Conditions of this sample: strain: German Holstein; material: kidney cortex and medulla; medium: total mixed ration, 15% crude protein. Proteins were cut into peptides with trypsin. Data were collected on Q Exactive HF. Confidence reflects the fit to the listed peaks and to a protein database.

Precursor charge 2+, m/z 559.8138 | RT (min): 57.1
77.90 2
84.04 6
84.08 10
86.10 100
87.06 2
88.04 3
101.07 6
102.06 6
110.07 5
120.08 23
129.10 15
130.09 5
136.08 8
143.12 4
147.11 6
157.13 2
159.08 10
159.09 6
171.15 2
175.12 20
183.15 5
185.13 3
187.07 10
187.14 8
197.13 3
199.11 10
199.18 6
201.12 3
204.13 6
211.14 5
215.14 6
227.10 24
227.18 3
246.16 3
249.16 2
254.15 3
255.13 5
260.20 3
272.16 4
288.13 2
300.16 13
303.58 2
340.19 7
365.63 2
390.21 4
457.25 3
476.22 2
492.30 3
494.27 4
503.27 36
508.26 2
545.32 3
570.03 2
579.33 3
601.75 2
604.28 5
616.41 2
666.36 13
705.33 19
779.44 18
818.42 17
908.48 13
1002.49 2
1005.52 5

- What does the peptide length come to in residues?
  A total of 10 residues.

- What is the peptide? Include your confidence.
  IPELSSFVAR (prob. 99%)

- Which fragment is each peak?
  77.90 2 ?
84.04 6 imm(E-H2O)
84.08 10 ?
86.10 100 imm(L/I)
87.06 2 ?
88.04 3 ?
101.07 6 ?
102.06 6 imm(E)
110.07 5 ?
120.08 23 imm(F)
129.10 15 ?
130.09 5 ?
136.08 8 ?
143.12 4 ?
147.11 6 ?
157.13 2 ?
159.08 10 ?
159.09 6 ?
171.15 2 ?
175.12 20 y(1)
183.15 5 a(2)
185.13 3 ?
187.07 10 ?
187.14 8 ?
197.13 3 ?
199.11 10 internal PE-CO
199.18 6 ?
201.12 3 internal LS
204.13 6 ?
211.14 5 b(2)
215.14 6 ?
227.10 24 internal PE
227.18 3 ?
246.16 3 y(2)
249.16 2 ?
254.15 3 ?
255.13 5 ?
260.20 3 ?
272.16 4 ?
288.13 2 ?
300.16 13 ?
303.58 2 ?
340.19 7 b(3)
365.63 2 ?
390.21 4 ?
457.25 3 ?
476.22 2 ?
492.30 3 y(4)
494.27 4 y(9)-H2O^2+
503.27 36 y(9)^2+
508.26 2 ?
545.32 3 ?
570.03 2 ?
579.33 3 y(5)
601.75 2 ?
604.28 5 ?
616.41 2 ?
666.36 13 y(6)
705.33 19 ?
779.44 18 y(7)
818.42 17 ?
908.48 13 y(8)
1002.49 2 ?
1005.52 5 ?

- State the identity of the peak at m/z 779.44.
  That's y(7) at m/z 779.44, in other words the last 7 residues (LSSFVAR), charge 1+.

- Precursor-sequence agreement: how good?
  Error in ppm: -0.1 (calculated m/z 559.8139).